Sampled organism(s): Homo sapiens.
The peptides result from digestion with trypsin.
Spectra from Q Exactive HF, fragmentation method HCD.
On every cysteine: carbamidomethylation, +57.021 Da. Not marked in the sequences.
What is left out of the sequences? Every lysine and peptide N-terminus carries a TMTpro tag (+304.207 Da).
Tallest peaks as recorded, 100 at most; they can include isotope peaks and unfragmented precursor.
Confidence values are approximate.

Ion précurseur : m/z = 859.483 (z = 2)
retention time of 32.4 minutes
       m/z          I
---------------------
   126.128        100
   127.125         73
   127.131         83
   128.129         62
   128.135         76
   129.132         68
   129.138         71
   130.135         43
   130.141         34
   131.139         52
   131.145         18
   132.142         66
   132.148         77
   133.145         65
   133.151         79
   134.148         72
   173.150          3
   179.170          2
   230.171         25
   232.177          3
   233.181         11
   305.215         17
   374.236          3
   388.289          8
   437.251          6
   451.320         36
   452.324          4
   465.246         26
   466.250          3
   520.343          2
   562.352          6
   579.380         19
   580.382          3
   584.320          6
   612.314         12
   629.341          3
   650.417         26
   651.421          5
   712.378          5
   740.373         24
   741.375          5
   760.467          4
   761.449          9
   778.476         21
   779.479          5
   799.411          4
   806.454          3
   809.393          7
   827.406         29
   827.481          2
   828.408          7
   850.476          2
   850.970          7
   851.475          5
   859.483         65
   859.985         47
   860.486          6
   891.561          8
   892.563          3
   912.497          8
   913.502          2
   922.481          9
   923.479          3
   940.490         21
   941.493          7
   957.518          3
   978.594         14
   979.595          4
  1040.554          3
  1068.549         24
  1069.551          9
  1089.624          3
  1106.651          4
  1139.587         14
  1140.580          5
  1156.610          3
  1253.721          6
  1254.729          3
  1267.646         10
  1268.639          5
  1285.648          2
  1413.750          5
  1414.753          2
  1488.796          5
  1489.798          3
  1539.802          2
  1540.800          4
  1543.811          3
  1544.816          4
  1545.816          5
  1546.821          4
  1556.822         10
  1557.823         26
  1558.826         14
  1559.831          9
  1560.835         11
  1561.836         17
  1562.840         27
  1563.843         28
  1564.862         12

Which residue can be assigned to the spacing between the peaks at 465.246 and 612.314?
A difference of 147.068 is observed; it matches phenylalanine (F), residue mass 147.068.

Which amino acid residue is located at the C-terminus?
Lysine, symbol K.

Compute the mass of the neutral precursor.
A neutral mass of 1716.951 Da follows from (m/z − 1.00728) × 2.

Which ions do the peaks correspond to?
tag reporter = 126.128, tag reporter = 127.131, tag reporter = 133.151, tag reporter = 132.148, tag reporter = 128.135, tag reporter = 127.125, tag reporter = 134.148, tag reporter = 129.138, tag reporter = 129.132, tag reporter = 132.142, tag reporter = 133.145, prec^2+ = 859.483, tag reporter = 128.129, tag reporter = 131.139, prec^2+ M+1 = 859.985, tag reporter = 130.135, y1 = 451.320, tag reporter = 130.141, b4 = 827.406, y3 = 650.417, b1 = 465.246, b3 = 740.373, b6 = 1068.549, y4 = 778.476, b5 = 940.490, y2 = 579.380, tag reporter = 131.145, whole tag = 305.215, b7 = 1139.587, y6 = 978.594, b2 = 612.314, b8 = 1267.646, b6 M+1 = 1069.551, b5-H2O = 922.481, y4-NH3 = 761.449, y5 = 891.561, a5 = 912.497, prec-NH3^2+ = 850.970, b5 M+1 = 941.493, b4-H2O = 809.393, b4 M+1 = 828.408, y8 = 1253.721, y2-NH3 = 562.352, a1 = 437.251, a2 = 584.320, prec^2+ M+2 = 860.486, y4 M+1 = 779.479, b7 M+1 = 1140.580, b3 M+1 = 741.375, b8 M+1 = 1268.639, y3 M+1 = 651.421, a3 = 712.378, prec-NH3^2+ M+1 = 851.475, a4 = 799.411, y6 M+1 = 979.595, y1 M+1 = 452.324, y7 = 1106.651, y4-H2O = 760.467, a6 = 1040.554, b5-H2O M+1 = 923.479, y2 M+1 = 580.382, y5 M+1 = 892.563, y7-NH3 = 1089.624, b1 M+1 = 466.250, y8 M+1 = 1254.729, prec-H2O^2+ = 850.476, a5 M+1 = 913.502

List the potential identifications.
{"CFQSIQAQK": "high, 99%"}

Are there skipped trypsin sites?
The peptide contains none.